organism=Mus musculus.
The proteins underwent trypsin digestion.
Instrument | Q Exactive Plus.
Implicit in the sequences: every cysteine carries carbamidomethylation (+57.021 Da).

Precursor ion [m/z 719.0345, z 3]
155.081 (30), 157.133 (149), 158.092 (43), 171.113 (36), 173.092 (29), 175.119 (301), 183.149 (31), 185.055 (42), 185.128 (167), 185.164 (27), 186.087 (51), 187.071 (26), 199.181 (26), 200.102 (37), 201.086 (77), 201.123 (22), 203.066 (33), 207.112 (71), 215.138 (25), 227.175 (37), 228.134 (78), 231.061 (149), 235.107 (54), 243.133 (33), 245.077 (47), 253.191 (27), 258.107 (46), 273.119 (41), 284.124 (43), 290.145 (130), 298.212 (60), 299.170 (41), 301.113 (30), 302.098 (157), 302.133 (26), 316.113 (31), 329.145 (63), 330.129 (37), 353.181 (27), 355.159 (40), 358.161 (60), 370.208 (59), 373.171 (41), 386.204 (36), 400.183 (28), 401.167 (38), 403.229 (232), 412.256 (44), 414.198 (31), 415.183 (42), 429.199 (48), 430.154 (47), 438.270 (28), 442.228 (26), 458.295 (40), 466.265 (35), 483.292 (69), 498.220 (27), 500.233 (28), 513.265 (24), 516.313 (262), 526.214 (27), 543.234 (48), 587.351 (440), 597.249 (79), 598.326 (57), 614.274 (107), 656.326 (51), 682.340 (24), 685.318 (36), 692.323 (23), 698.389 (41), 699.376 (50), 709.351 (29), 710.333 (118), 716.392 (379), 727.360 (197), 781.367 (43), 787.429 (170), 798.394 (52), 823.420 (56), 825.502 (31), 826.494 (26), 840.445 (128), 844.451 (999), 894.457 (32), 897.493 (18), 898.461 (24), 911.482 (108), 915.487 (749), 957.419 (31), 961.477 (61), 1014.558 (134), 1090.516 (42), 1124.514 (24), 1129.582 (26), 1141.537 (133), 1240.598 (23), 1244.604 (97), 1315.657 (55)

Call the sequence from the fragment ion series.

A neutral mass of 2154.082 Da follows from the precursor at m/z 719.0345 with charge 3+.

y ions read from the C-terminal end; the starting point is water plus a proton (19.018):
y1 175.119: +156.101 = R
y2 290.145: +115.026 = D
y3 403.229: +113.084 = L/I
y4 516.313: +113.084 = L/I
y5 587.351: +71.038 = A
y6 716.392: +129.041 = E
y7 787.429: +71.037 = A
y8 844.451: +57.022 = G
y9 915.487: +71.036 = A
y10 1014.558: +99.071 = V
y11 1129.582: +115.024 = D
y12 1244.604: +115.022 = perhaps D
y13 1315.657: +71.053 = A
End of the y ladder to MH+: 839.43 = residues not identified by this step

Take a proton (1.007) as the start and read the b series from the N-terminus:
b2 185.128: +184.121 = possibly A + L/I
b3 298.212: +113.084 = L/I
b4 412.256: +114.044 = N
b5 483.292: +71.036 = A
b7 727.360: +244.068 = possibly D + E
b8 840.445: +113.085 = L/I
b9 911.482: +71.037 = A
b11 1141.537: +230.055 = perhaps D + D
b12 1240.598: +99.061 = V

Reading, N- to C-terminus: {184.121}LNA{244.068}LA{115.022}DVAGAEALLDR (unresolved stretches are given as masses). Read L as L or I.

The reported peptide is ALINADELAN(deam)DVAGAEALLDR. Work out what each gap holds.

AL accounts for the 184.121 gap (calc. 184.121).
DE accounts for the 244.068 gap (calc. 244.070).
N(deam) accounts for the 115.022 gap (calc. 115.027).
The peptide's calculated mass is 2154.080 Da.

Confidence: 0.98
Fragment matches:
  844.451 y8
  915.487 y9
  587.351 y5
  716.392 y6
  175.119 y1
  516.313 y4
  403.229 y3
  727.360 b7
  787.429 y7
  185.128 b2
  302.098 int. AN(deam)D
  157.133 a2
  231.061 int. N(deam)D
  1014.558 y10
  1141.537 b11
  290.145 y2
  840.445 b8
  710.333 b7-NH3
  911.482 b9
  1244.604 y12
  228.134 int. IN
  201.086 int. AE
  483.292 b5
  329.145 int. AGAE
  358.161 int. DEL
  298.212 b3
  823.420 b8-NH3
  1315.657 y13
  186.087 int. NA
  429.199 int. ADEL
  245.077 int. DE
  430.154 int. NADE
  258.107 int. GAE
  412.256 b4
  158.092 y1-NH3
  415.183 int. LAN(deam)D
  273.119 y2-NH3
  698.389 y6-H2O
  299.170 int. INA
  401.167 int. AN(deam)DV
  330.129 int. N(deam)DV
  200.102 int. AGA
  227.175 int. LI
  171.113 int. VA
  386.204 y3-NH3
  466.265 b5-NH3
  203.066 int. N(deam)D-CO
  243.133 int. EL
  894.457 b9-NH3
  316.113 int. ADE
  414.198 int. INAD
  301.113 int. NAD
  173.092 int. AE-CO
  709.351 b7-H2O
  1129.582 y11
  187.071 int. AD
  199.181 int. LI-CO
  215.138 int. EL-CO
  898.461 y9-NH3
  1124.514 b11-NH3
  1240.598 b12